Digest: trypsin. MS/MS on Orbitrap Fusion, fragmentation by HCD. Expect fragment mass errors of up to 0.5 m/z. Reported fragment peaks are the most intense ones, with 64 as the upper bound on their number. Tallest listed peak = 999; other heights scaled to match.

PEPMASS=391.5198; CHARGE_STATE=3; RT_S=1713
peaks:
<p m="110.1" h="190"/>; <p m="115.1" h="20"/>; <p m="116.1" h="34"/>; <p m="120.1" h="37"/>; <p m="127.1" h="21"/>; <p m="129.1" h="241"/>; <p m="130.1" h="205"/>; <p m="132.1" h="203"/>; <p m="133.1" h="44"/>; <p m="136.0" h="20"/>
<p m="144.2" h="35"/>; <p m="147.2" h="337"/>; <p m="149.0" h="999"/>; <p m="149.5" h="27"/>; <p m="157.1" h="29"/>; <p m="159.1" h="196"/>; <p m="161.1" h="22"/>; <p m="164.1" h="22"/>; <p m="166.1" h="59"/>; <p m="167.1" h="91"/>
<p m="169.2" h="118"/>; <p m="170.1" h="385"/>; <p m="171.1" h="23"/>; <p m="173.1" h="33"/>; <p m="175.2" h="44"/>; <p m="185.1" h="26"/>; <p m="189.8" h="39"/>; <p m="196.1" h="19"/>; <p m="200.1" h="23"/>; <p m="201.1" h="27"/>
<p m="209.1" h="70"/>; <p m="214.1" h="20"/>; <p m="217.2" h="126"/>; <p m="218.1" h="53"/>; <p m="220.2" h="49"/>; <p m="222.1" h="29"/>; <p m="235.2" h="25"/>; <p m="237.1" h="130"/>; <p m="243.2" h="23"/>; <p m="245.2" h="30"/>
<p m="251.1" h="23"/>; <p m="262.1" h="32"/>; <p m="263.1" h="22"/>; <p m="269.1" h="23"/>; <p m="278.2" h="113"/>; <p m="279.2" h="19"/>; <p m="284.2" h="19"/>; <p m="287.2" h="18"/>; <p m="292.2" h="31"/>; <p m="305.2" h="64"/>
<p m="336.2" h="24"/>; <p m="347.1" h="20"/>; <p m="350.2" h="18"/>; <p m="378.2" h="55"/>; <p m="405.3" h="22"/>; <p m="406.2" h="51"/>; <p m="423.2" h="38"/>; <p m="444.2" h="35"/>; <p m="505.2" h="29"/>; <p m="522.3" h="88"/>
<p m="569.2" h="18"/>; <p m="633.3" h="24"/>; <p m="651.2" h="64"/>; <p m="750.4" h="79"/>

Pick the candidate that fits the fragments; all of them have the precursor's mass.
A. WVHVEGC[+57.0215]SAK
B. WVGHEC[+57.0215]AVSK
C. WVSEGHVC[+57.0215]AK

Chosen: A (WVHVEGC[+57.0215]SAK). Matching b and y ions: 10 for A, 5 for B and 7 for C.

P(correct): 99%
Fragment assignments: immonium H 110.1 | y1-H2O 129.1 | y1 147.2 | immonium W 159.1 | y3 305.2 | b3 423.2 | y5 or b4 522.3 | y7 750.4